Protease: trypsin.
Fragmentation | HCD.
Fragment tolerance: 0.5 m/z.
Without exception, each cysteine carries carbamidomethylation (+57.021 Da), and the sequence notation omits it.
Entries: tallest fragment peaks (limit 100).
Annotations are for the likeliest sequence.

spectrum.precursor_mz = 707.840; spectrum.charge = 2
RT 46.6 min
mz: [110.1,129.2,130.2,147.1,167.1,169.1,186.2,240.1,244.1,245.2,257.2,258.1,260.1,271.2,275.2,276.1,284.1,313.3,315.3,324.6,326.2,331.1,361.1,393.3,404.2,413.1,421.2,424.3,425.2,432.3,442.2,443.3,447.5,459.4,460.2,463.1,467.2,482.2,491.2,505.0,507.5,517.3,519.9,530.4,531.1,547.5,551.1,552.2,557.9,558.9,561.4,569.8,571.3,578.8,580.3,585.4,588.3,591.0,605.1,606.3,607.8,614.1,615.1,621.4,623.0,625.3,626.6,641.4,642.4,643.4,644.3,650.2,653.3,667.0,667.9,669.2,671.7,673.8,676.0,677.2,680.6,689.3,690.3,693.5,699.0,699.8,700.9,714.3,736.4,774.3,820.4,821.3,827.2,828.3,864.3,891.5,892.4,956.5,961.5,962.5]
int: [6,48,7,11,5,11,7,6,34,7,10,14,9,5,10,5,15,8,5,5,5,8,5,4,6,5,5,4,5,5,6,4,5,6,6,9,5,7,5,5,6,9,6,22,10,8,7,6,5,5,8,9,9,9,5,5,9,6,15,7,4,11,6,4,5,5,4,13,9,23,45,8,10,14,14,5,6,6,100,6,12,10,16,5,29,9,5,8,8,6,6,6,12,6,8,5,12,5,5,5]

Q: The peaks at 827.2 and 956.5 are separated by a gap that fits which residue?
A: The gap equals 129.3 and corresponds to glutamate (E), which has a residue mass of 129.0.

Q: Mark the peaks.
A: 129.2 y1-H2O+, 147.1 y1+, 257.2 y2-H2O+, 258.1 y2-NH3+, 260.1 b2+, 275.2 y2+, 313.3 b3-H2O+, 331.1 b3+, 404.2 y3+, 442.2 b4-NH3+, 459.4 b4+, 571.3 b5-NH3+, 588.3 b5+, 644.3 y10++, 699.0 precursor-H2O++, 714.3 y5+, 827.2 y6+, 828.3 y6+ iso1, 864.3 b7+, 956.5 y7+

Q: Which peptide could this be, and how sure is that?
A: KMAQELYM[Oxidation]EQK
Est. probability: 99%

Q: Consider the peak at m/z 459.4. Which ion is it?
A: What appears at m/z 459.4 is b4+, namely the first 4 residues (KMAQ), charge 1+.

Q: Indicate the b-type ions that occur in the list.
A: b2, b3, b4, b5 and b7.

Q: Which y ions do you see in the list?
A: y1, y2, y3, y5, y6, y7 and y10.

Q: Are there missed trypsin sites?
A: Uncut after K1; total 1.